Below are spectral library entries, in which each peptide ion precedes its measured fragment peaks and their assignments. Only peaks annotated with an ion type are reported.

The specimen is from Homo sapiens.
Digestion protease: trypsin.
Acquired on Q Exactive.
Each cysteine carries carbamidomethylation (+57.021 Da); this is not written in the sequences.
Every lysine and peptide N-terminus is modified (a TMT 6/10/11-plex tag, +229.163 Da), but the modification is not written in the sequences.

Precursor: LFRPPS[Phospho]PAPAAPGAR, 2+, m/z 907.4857
112.087 26 Imm-R-NH3
175.119 62 y1
226.118 22 APG internal
230.170 100 cleaved tag
240.134 19 APA internal
315.258 32 a1
343.253 64 b1
383.203 63 y4-NH3
400.229 45 y4
462.328 13 a2
490.321 36 b2
629.396 43 b3-NH3
639.355 33 y7
646.424 40 b3
807.445 82 y9
876.467 13 y10-H3PO4
909.547 49 b6-H3PO4
1070.573 20 y12-H3PO4
1071.570 26 y12-H3PO4 13C
Assignment confidence: 0.99

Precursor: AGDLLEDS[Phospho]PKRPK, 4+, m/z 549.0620
230.170 85 cleaved tag
301.205 11 b1
361.917 54 y5 3+
376.275 18 y1
473.255 100 b3
473.327 49 y2
524.567 68 prec-H3PO4 4+
524.817 50 prec-H3PO4 4+ 13C
586.339 47 b4
625.875 8 y6 2+
698.917 15 y8-H3PO4 2+
699.421 19 b5
Assignment confidence: 0.99